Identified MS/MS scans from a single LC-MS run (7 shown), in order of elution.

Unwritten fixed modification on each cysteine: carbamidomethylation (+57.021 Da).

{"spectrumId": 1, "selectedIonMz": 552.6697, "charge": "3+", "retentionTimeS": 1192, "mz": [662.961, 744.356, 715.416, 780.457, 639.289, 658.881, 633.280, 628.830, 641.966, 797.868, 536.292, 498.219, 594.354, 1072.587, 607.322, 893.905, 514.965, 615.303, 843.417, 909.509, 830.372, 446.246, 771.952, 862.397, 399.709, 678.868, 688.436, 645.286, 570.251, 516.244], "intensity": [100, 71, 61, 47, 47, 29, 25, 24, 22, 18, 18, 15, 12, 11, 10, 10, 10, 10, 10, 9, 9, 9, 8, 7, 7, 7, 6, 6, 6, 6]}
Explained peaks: 688.436 y7; 594.354 y11++; 658.881 y12++ +E; 715.416 y13++ +I; 771.952 y14++ +L
Best candidate: LLIEKEELKTVAAAK (probable, 90%)
Modifications: none
Explained intensity: 19%
Residues whose order the peaks leave open: K5-L8, K9-K15

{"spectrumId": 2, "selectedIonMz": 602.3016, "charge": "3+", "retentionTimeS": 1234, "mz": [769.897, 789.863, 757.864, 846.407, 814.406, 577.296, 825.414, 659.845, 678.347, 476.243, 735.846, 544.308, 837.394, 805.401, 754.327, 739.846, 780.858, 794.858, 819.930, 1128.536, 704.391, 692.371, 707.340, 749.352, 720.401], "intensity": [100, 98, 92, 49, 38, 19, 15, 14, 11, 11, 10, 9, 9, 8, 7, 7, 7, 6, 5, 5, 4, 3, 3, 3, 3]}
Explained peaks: 476.243 y4; 577.296 y5 +T; 678.347 y6 +T; 825.414 y7 +F; 789.863 y13++; 846.407 y14++ +L; 1128.536 y10-CH4SO; 757.864 y13-CH4SO++; 780.858 y13-H2O++; 814.406 y14-CH4SO++; 837.394 y14-H2O++; 707.340 b12-NH3++
Best candidate: ILTERGYM[Oxidation]FTTTAER (probable, 90%)
Modifications: oxidation on M8
Explained intensity: 67%
Residues whose order the peaks leave open: T3-M8, T12-R15

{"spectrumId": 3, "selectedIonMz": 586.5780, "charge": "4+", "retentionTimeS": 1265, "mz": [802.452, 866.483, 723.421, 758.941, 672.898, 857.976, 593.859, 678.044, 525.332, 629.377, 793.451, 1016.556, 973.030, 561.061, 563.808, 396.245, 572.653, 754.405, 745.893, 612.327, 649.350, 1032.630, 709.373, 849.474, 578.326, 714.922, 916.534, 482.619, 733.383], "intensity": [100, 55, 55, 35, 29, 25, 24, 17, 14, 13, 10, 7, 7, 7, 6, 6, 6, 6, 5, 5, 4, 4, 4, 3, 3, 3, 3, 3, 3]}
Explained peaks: 525.332 y10++; 593.859 y11++ +H; 396.245 y11+++; 629.377 y12++ +A; 672.898 y13++ +S; 723.421 y14++ +T; 482.619 y14+++; 758.941 y15++ +A; 802.452 y16++ +S; 866.483 y17++ +Q; 973.030 y20++ +GGV; 1016.556 y21++ +S; 678.044 y21+++; 612.327 b7; 1032.630 y10-NH3; 793.451 y16-H2O++; 857.976 y17-NH3++
Best candidate: TPISGGVQSATSAHGLPRPALAVR (probable, 90%)
Modifications: none
Explained intensity: 89%
Residues whose order the peaks leave open: T1-I3, G5-V7, G15-R24

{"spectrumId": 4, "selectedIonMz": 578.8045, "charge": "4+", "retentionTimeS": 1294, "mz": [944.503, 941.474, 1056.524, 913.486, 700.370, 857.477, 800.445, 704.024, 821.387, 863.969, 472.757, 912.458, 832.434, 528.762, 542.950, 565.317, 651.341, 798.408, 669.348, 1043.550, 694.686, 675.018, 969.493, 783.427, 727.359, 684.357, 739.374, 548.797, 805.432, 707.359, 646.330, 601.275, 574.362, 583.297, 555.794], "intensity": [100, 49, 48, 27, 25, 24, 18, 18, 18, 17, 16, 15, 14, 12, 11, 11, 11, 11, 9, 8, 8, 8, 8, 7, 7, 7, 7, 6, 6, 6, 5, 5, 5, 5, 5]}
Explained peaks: 574.362 y5; 800.445 y7 +PE; 857.477 y8 +G; 944.503 y9 +S; 472.757 y9++; 863.969 y15++; 913.486 y16++ +V; 700.370 y19+++ +SGE; 783.427 y7-NH3; 798.408 y14-H2O++; 969.493 y17-NH3++
Best candidate: NVSGEVIRWNNVSGPEKIDAK (probable, 90%)
Modifications: none
Explained intensity: 47%
Residues whose order the peaks leave open: N1-V2, S3-E5, I7-V12, P15-E16, K17-K21

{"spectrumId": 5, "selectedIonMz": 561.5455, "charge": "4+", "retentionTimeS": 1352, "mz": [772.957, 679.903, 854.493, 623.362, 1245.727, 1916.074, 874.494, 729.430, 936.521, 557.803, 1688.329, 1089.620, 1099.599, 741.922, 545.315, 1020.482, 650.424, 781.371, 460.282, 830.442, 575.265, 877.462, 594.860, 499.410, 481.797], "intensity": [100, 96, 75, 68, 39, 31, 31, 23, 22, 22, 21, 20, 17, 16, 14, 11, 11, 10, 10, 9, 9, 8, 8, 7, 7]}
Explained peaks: 460.282 y4; 874.494 y8; 1089.620 y10 +SK; 545.315 y10++; 594.860 y11++ +V; 1245.727 y12 +G; 623.362 y12++; 679.903 y13++ +L; 729.430 y14++ +V; 772.957 y15++ +S; 854.493 y16++ +Y
Best candidate: ADADYYSVLGVSKNATKAEIK (probable, 90%)
Modifications: none
Explained intensity: 71%
Residues whose order the peaks leave open: A1-Y5, S12-K13, N14-K17, A18-K21

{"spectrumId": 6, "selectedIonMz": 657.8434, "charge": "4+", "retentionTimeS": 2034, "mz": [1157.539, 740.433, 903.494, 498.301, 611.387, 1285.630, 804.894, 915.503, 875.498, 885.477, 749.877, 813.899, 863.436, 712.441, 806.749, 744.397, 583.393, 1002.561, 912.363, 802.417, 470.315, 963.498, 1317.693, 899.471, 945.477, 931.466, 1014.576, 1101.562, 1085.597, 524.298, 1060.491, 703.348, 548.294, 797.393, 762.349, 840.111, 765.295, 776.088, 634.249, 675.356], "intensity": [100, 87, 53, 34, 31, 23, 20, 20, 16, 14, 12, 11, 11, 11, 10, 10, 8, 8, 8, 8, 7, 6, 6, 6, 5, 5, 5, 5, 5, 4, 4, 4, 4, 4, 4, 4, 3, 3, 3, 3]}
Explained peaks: 524.298 y4; 1060.491 y8; 1157.539 y9 +P; 1285.630 y10 +K; 749.877 y12++ +NV; 813.899 y13++ +Q; 863.436 y14++ +V; 498.301 b4; 611.387 b5 +L; 740.433 b6 +E; 903.494 b7 +Y; 1002.561 b8 +V; 804.894 y13-H2O++; 885.477 b7-H2O; 583.393 a5; 875.498 a7; 765.295 int PEFMEM
Best candidate: RDILLEYVQNVKPEFMEMFVK (confident, 99%)
Modifications: none
Explained intensity: 75%
Residues whose order the peaks leave open: R1-L4, N10-V11, E14-E17, M18-K21

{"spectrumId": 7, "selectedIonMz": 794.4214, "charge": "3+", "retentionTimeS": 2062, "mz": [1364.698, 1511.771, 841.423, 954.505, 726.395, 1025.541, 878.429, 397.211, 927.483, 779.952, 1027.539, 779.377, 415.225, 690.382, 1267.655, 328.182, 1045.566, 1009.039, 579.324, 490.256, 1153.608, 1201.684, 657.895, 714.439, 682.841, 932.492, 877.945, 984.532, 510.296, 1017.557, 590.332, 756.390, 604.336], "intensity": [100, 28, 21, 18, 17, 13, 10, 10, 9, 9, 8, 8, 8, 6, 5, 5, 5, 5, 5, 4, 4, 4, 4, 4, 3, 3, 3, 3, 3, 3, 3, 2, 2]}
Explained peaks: 579.324 y5; 726.395 y6 +F; 841.423 y7 +D; 954.505 y8 +L; 1025.541 y9 +A; 1153.608 y10 +Q; 1267.655 y11 +N; 1364.698 y12 +P; 682.841 y12++; 1511.771 y13 +F; 756.390 y13++; 877.945 y15++ +DK; 927.483 y16++ +V; 1027.539 y18++ +SI; 328.182 b3 +DVI; 415.225 b4 +S; 1017.557 b9; 397.211 b4-H2O; 510.296 b5-H2O
Best candidate: DVISIVDKFPNQALDFYGALR (confident, 99%)
Modifications: none
Explained intensity: 80%
Residues whose order the peaks leave open: D1-I3, D7-K8, Y17-R21

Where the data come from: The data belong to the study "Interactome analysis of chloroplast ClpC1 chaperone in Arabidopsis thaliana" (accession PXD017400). Sample: Arabidopsis thaliana. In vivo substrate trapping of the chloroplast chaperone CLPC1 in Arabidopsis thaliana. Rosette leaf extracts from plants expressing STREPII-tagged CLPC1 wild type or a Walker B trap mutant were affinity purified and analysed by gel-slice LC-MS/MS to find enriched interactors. The sample: material: rosette leaf, StrepTactin affinity eluate. The peptides come from proteins digested with trypsin. Measurements were performed with Q Exactive as the instrument.